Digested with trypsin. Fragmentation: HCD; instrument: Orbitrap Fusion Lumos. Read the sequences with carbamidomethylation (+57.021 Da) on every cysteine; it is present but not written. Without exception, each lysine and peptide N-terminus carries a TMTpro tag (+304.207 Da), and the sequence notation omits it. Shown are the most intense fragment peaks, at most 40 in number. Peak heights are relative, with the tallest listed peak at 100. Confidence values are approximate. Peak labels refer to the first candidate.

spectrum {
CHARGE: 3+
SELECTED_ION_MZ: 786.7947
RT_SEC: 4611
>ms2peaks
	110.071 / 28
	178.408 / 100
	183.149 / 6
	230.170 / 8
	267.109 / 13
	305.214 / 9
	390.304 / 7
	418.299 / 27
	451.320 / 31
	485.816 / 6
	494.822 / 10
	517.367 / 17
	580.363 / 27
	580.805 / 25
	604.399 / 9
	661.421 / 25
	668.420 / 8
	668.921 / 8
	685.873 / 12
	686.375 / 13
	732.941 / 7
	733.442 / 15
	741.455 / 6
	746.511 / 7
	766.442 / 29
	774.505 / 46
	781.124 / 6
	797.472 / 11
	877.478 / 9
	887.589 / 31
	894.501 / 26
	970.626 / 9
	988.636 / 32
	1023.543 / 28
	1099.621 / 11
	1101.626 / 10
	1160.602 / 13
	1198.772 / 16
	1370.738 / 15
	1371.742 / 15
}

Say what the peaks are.
451.320 y(1) +K; 580.363 y(2) +E; 766.442 y(3) +W; 894.501 y(4) +Q; 1023.543 y(5) +E; 1160.602 y(6) +H; 580.805 y(6) 2+; 1370.738 y(8) +PI; 685.873 y(8) 2+; 418.299 b(1) +I; 517.367 b(2) +V; 604.399 b(3) +S; 661.421 b(4) +G; 774.505 b(5) +I; 887.589 b(6) +I; 988.636 b(7) +T; 1198.772 b(9) +PI; 668.420 b(10) 2+ +H; 732.941 b(11) 2+ +E; 877.478 y(4)-NH3; 970.626 b(7)-H2O; 390.304 a(1); 746.511 a(5); 781.124 p-NH3 3+; 267.109 internal HE; 110.071 imm(H); 305.214 tag ion; 668.921 b(10) 2+ isotope; 686.375 y(8) 2+ isotope; 1371.742 y(8) isotope

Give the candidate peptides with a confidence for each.
IVSGIITPIHEQWEK (prob. 0.99)

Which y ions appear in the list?
y1, y2, y3, y4, y5, y6 and y8.

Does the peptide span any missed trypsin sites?
None were missed.

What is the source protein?
Proteasome inhibitor PI31 subunit (PSMF1, Q92530), residues 134 to 148.